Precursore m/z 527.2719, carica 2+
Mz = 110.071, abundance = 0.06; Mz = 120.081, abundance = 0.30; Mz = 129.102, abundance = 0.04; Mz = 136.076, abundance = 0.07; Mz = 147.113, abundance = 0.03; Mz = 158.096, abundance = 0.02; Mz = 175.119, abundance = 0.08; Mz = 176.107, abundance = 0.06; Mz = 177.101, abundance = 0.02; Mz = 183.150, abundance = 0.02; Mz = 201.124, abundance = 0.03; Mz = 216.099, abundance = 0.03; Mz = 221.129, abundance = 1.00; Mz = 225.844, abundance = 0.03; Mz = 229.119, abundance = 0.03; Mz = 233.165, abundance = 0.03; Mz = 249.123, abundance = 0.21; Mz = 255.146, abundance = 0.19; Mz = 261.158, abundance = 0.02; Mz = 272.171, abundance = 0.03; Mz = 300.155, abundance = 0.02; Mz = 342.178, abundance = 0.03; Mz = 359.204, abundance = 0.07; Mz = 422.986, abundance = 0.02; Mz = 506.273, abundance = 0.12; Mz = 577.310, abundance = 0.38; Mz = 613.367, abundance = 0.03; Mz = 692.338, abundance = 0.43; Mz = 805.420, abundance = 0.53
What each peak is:
175.119 y(1)
272.171 y(2)
359.204 y(3)
506.273 y(4)
577.310 y(5)
692.338 y(6)
805.420 y(7)
249.123 b(2)
255.146 y(2)-NH3
342.178 y(3)-NH3
221.129 a(2)
201.124 internal LD-CO
229.119 internal LD
233.165 internal FL-CO
261.158 internal FL
300.155 internal LDA
120.081 Imm-F
ID: TFLDAFSPR
ID confidence: high
Mods: none
Chemical formula: C49H72N12O14
Calculated mass: 1052.5291 Da
Precursor error: +0.1 ppm
Matched intensity: 89%
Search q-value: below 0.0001
Protein's organism: Solanum lycopersicum
Neutral mass: 1052.529 Da
Stretches of unproven order: T1-F2

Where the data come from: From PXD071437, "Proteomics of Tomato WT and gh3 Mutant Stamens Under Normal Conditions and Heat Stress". Material from Solanum lycopersicum was analysed. Sample conditions: strain: Micro-Tom; material: stamens from 10 mm floral buds. Digestion protease: trypsin. Run on Q Exactive.